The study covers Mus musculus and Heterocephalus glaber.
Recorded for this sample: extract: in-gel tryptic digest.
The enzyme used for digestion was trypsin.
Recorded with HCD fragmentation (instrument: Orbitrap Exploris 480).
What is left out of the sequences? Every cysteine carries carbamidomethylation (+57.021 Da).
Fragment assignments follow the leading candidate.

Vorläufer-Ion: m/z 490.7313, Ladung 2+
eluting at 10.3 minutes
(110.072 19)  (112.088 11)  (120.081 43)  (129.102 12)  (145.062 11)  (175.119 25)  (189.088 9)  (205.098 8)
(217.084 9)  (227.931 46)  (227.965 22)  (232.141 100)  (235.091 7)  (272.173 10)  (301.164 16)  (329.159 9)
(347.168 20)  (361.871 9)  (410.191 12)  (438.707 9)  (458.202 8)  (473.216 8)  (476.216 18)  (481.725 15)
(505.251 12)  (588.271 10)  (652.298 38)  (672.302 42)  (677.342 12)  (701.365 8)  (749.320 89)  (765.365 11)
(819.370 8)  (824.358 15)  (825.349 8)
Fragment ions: y1 +R = 175.119, y2 +G = 232.141, y3 +N[Deamidated] = 347.168, y4 +E = 476.216, b2 +SG = 145.062, b5 +FGR = 505.251, b7 +EN[Deamidated] = 749.320, y3-H2O = 329.159, y4-H2O = 458.202, y6-NH3 = 672.302, y7-NH3 = 819.370, y7-NH3^2 = 410.191, y8-NH3^2 = 438.707, prec-H2O^2 = 481.725, int GF = 205.098, R-NH3 immonium = 112.088, F immonium = 120.081
Peptide call: SGFGREN[Deamidated]GR, confident
PTMs: deamidation on N7; Theoretical neutral mass: 979.4472 Da; Precursor mass error: +0.9 ppm; Intensity explained: 62%; Cleavages seen: 5 of 8; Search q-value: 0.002; Observed mass: 979.448 Da